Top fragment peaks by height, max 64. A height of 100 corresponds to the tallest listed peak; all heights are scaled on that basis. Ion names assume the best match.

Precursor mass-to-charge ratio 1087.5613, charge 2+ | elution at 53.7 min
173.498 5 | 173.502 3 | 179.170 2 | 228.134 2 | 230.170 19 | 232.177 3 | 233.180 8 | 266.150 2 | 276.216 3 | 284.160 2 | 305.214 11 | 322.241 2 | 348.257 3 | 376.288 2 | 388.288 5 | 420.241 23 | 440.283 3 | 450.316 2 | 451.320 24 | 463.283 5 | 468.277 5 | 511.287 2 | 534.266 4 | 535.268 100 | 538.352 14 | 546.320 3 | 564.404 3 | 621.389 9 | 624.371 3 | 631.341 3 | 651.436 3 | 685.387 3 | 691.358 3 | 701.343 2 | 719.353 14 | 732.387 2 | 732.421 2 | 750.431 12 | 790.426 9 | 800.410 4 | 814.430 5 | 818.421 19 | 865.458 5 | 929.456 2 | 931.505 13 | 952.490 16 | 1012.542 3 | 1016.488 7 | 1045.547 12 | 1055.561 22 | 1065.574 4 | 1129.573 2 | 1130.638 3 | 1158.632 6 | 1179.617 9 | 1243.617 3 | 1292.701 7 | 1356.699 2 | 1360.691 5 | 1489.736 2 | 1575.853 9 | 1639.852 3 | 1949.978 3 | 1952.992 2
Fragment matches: 451.320 -> y1 +K[+304.2071], 538.352 -> y2 +S, 685.387 -> y3 +M[+15.9949], 814.430 -> y4 +E, 929.456 -> y5 +D, 1016.488 -> y6 +S, 1129.573 -> y7 +I, 1243.617 -> y8 +N, 1356.699 -> y9 +I, 1639.852 -> y12 +PSV, 420.241 -> b1 +[+304.2071]-D, 535.268 -> b2 +D, 719.353 -> b4 +PS, 818.421 -> b5 +V, 931.505 -> b6 +I, 1045.547 -> b7 +N, 1158.632 -> b8 +I, 1360.691 -> b10 +SD, 1489.736 -> b11 +E, 621.389 -> y3-CH4SO, 750.431 -> y4-CH4SO, 865.458 -> y5-CH4SO, 952.490 -> y6-CH4SO, 1065.574 -> y7-CH4SO, 1179.617 -> y8-CH4SO, 1292.701 -> y9-CH4SO, 1575.853 -> y12-CH4SO, 701.343 -> b4-H2O, 800.410 -> b5-H2O, 691.358 -> a4, 790.426 -> a5, 1130.638 -> a8, 1055.561 -> p-CH4SO 2+, 228.134 -> IN internal, 266.150 -> PSV-H2O internal, 284.160 -> PSV internal, 511.287 -> PSVIN internal, 624.371 -> PSVINI internal, 305.214 -> cleaved tag
Candidates, best first:
1. [+304.2071]-DDPSVINISDEM[+15.9949]SK[+304.2071] (99%)
Mods: a TMTpro tag on the N-terminus, oxidation on M12 and a TMTpro tag on K14
Formula: C79[13C]14H154N18[15N]4O34S
Error: +0.5 ppm
Share of listed intensity explained: 81%
Protein: Sodium-driven chloride bicarbonate exchanger (Slc4a10, Q80ZA5)
Residues: 1076-1089
Protein's organism: Rattus norvegicus
Measured neutral mass: 2173.108 Da
Residues whose order the peaks leave open: P3-S4

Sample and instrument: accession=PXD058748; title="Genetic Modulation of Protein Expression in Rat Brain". The sample material stems from Rattus norvegicus. Conditions of this sample: material: whole brain. The digesting enzyme was trypsin. Spectra from Orbitrap Fusion, fragmentation method HCD.